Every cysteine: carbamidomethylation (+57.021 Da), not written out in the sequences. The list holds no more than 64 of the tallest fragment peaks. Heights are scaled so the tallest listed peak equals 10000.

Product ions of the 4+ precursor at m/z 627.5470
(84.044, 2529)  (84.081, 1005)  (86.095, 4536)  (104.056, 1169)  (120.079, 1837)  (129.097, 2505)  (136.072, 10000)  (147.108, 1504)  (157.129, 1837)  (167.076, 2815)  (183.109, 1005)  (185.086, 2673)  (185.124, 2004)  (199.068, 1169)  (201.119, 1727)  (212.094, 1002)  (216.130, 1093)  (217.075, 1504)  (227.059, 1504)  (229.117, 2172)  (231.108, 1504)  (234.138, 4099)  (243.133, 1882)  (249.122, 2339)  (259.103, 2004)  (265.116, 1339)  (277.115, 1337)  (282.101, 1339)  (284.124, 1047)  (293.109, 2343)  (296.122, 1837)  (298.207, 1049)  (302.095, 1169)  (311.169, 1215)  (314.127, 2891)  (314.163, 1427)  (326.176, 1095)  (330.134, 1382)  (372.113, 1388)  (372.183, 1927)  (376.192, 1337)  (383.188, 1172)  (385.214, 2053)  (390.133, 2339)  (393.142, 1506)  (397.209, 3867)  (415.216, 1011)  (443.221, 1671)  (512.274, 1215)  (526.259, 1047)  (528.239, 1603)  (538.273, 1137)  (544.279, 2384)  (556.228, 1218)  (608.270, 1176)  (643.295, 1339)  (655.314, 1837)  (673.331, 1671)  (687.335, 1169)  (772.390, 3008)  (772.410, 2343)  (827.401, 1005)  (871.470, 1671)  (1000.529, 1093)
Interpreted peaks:
- 84.044: immonium E-H2O
- 84.081: immonium K-NH3
- 86.095: immonium L/I
- 104.056: immonium M
- 120.079: immonium F
- 298.207: b3
- 390.133: int. EEM
- 397.209: y3
- 512.274: int. PSEVV
- 526.259: y4-H2O
- 544.279: y4
- 655.314: y5-H2O
- 673.331: y5
- 687.335: b6
- 772.390: y6
- 827.401: b8-H2O
- 871.470: y7
Best candidate: ALIEEMASAYEDPSEVVEFYSK
Certainty: high
Runners-up: nothing close
Modifications: none | Monoisotopic mass: 2506.1461 Da | Error: +5.1 ppm | Intensity explained: 28% | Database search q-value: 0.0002 | Protein: Trigger factor (tig, A6T5H9) | Location: 369-390 | Organism: Klebsiella pneumoniae | Residues whose order the peaks leave open: A1-I3, E4-M6, A7-E15, Y20-K22

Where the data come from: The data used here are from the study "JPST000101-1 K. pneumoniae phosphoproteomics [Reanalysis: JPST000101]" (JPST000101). Organism of origin: Klebsiella pneumoniae. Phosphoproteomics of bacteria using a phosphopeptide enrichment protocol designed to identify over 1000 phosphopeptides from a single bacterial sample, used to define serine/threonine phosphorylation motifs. The sample: extract: phosphopeptide enrichment. The digesting enzyme was trypsin. Instrument for these spectra: TripleTOF 5600.